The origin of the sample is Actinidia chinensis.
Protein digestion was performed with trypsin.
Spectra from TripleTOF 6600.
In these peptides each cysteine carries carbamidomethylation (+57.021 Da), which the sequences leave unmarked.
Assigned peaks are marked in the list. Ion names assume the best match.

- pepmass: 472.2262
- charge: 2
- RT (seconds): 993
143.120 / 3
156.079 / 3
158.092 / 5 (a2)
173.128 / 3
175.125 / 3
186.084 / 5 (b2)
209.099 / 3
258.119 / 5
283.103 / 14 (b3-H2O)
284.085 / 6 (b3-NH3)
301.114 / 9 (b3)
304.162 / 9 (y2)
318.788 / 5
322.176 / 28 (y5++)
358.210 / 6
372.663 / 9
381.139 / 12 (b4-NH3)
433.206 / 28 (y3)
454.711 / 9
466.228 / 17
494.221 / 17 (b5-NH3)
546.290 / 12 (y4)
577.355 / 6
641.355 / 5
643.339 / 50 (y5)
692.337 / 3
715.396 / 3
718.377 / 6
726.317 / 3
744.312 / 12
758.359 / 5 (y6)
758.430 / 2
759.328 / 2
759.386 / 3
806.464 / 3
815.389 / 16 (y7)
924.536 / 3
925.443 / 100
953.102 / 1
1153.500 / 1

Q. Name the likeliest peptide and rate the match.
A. QGDPIEER
Certainty: near certain

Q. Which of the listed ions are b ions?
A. b2 and b3.

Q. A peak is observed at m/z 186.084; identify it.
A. m/z 186.084 is assigned as b2, that is, the first 2 residues (QG), charge 1+.

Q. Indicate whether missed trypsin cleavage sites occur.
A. No, none.

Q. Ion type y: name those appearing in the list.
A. y2, y3, y4, y5, y6 and y7.